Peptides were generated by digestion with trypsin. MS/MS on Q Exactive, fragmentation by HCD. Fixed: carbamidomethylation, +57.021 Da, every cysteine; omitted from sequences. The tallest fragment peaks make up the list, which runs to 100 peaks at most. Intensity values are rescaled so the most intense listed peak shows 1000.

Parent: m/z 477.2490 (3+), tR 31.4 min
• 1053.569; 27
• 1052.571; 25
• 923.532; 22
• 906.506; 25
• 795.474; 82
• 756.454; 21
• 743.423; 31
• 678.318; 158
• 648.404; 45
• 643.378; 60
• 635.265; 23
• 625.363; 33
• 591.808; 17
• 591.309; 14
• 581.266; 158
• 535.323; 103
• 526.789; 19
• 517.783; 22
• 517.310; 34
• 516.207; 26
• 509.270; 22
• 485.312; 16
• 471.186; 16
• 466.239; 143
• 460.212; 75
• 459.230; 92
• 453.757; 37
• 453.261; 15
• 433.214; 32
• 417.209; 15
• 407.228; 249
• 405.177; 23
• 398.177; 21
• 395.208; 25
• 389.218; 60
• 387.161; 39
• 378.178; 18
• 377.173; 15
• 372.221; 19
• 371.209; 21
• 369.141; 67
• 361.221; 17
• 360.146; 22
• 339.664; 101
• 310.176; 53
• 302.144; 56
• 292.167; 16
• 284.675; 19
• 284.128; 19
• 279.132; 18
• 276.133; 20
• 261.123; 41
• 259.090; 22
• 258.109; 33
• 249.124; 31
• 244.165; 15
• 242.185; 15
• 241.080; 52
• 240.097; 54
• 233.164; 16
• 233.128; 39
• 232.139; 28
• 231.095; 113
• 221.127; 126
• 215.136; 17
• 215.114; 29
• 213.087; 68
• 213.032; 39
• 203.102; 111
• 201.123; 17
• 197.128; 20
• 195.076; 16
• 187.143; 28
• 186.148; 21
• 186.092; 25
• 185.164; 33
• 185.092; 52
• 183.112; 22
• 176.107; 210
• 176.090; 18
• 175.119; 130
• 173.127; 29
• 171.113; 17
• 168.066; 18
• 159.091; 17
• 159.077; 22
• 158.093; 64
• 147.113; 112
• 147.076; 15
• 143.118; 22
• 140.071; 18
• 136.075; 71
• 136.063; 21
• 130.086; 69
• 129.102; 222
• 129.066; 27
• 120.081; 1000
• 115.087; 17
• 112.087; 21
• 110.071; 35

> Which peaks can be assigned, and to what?
immonium F 120.08, y1-H2O 129.10, y1-NH3 130.09, immonium Y 136.08, y2-NH3^2 147.08, y1 147.11, a2 221.13, b2 249.12, y2-H2O 292.17, y2 310.18, y3-H2O 389.22, int EQF 405.18, y3 407.23, y7-NH3^2 453.76, y4-H2O 517.31, y8-H2O^2 517.78, y8^2 526.79, y4 535.32, y9^2 591.31, y9^2 13C 591.81, b5 635.27, y5 648.40, y6 795.47, y7-NH3 906.51, y7 923.53, y8 1052.57, y8 13C 1053.57

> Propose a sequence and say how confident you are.
FTEEQFIKPYK - 0.99